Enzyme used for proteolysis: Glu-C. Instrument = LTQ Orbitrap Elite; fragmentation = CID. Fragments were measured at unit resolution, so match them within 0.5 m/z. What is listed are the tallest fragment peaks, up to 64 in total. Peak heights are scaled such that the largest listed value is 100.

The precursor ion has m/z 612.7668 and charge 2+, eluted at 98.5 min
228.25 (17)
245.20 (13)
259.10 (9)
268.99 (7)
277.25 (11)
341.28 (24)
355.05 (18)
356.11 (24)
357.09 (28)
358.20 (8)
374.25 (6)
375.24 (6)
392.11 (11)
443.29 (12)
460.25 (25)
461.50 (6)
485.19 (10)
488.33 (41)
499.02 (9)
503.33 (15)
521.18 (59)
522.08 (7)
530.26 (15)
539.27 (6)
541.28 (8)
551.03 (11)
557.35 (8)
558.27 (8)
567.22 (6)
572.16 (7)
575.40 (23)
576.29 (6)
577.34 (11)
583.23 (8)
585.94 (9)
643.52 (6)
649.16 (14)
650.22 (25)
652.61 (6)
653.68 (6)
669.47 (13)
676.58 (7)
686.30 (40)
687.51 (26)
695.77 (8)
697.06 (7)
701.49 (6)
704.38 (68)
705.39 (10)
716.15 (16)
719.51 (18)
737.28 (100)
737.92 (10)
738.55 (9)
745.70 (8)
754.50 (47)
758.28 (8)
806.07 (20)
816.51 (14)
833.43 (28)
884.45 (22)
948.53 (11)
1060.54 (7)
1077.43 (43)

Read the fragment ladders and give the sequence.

Converting the precursor at m/z 612.7668 (2+) to neutral mass gives 1223.519 Da.

y-ion series, C-terminus onward, starting at 19.018 (water plus a proton):
y2 277.25: +258.23 = maybe E + E
y3 392.11: +114.86 = D
y4 521.18: +129.07 = E
y5 650.22: +129.04 = E
y6 737.28: +87.06 = S
y7 884.45: +147.17 = F
Step from the final y ion to the whole peptide (MH+): 340.08 = an unread stretch

In the b series, reading runs from the N-terminus and begins at a proton (1.007):
b2 228.25: +227.24 = a gap that could be A + R, or K/Q + V, or L/I + N
b3 341.28: +113.03 = L/I
b4 488.33: +147.05 = F
b5 575.40: +87.07 = S
b6 704.38: +128.98 = E
b7 833.43: +129.05 = E
b8 948.53: +115.10 = D
b9 1077.43: +128.90 = E
From: last b ion; to: whole peptide (MH+ - H2O); difference: 129.09 = E

Reading, N- to C-terminus: {227.24}LFSEEDEE (unresolved stretches are given as masses). L = Leu or Ile.

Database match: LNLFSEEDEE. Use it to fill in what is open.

LN accounts for the 227.24 gap (calc. 227.127).
The whole peptide comes to 1223.519 Da, against 1223.519 measured.

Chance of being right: 99%
Interpreted peaks: 737.28 y6 | 704.38 b6 | 521.18 y4 | 1077.43 b9 | 488.33 b4 | 686.30 b6-H2O | 833.43 b7 | 460.25 a4 | 650.22 y5 | 341.28 b3 | 575.40 b5 | 884.45 y7 | 228.25 b2 | 392.11 y3 | 277.25 y2 | 948.53 b8 | 705.39 b6 isotope | 259.10 y2-H2O | 558.27 b5-NH3 | 557.35 b5-H2O | 522.08 y4 isotope | 1060.54 b9-NH3 | 374.25 y3-H2O | 576.29 b5 isotope